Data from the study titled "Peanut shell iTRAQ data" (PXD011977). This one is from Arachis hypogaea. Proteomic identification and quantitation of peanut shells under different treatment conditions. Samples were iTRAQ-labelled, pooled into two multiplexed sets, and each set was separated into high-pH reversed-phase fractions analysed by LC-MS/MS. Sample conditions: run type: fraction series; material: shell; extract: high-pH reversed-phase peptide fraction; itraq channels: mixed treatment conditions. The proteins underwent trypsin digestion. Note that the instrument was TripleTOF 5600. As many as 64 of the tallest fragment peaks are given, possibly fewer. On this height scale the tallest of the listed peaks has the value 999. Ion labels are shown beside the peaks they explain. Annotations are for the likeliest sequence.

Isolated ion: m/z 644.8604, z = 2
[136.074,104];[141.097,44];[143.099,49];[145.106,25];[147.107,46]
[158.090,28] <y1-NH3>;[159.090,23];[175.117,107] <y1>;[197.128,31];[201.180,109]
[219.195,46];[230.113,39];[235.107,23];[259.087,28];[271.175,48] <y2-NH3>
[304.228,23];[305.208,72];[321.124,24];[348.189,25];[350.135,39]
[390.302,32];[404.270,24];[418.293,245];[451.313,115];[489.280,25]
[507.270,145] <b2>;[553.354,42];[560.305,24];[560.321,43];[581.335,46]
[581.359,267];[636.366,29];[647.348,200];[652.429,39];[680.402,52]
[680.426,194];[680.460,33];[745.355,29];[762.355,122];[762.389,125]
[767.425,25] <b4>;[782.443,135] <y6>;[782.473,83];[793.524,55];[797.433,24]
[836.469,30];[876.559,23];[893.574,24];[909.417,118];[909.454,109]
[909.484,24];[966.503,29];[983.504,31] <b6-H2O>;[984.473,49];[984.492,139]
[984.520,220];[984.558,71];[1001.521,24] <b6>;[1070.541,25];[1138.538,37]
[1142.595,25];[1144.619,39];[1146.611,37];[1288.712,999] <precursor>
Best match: [iTRAQ8plex]-SDFLSFLR
Match confidence: 90%
Chemical formula: C53[13C]7H93N14[15N]O16
Matched intensity: 30%
Bond coverage: 4 of 7
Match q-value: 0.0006
Measured neutral mass: 1287.706 Da
Stretches of unproven order: S1-D2, F3-L4, S5-F6